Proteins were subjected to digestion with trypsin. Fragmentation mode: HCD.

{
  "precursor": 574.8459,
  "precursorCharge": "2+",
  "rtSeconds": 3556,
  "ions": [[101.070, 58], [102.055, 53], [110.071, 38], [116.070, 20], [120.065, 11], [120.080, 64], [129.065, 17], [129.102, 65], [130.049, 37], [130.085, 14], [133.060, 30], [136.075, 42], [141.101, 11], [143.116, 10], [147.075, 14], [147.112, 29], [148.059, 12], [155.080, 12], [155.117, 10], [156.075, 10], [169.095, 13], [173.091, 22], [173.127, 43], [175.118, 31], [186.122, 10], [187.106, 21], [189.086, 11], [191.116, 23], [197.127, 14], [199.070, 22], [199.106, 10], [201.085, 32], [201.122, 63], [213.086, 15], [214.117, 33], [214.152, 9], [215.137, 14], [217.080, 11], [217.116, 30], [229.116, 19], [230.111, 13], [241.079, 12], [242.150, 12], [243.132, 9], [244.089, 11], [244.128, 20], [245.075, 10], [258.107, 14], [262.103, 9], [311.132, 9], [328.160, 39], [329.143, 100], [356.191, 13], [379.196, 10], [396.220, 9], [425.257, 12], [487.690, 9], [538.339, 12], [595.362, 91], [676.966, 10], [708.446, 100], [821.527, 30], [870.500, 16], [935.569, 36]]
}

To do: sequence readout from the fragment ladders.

Precursor neutral mass is 1147.677 Da (m/z 574.8459, charge state 2+).

y series, read from the C-terminus, beginning at water plus a proton (19.018):
y1 175.118: +156.100 = R
y3 425.257: +250.139 = a gap that fits H + L/I (order open)
y4 538.339: +113.082 = L/I
y5 595.362: +57.023 = G
y6 708.446: +113.084 = L/I
y7 821.527: +113.081 = L/I
y8 935.569: +114.042 = N
Taking the last y ion from MH+ leaves 213.12 = a gap that fits G + R, or N + V (order open)

b series | from N-terminus | start H+ (1.007):
b2 214.117: +213.110 = a gap that fits G + R, or N + V (order open)
b3 328.160: +114.043 = N

From these steps alone: [213.110 Da]NLLGL[250.139 Da]R. I and L are not distinguished.

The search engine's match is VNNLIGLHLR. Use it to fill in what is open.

213.110 = VN (calculated 213.111)
250.139 = HL (calculated 250.143)
Its calculated mass is 1147.683 Da, and the precursor gives 1147.677.

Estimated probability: 99%
What each peak is: y1 (175.118), y3 (425.257), y4 (538.339), y5 (595.362), y6 (708.446), y7 (821.527), y8 (935.569), b2 (214.117), b3 (328.160), b3-NH3 (311.132), a2 (186.122), Imm-H (110.071)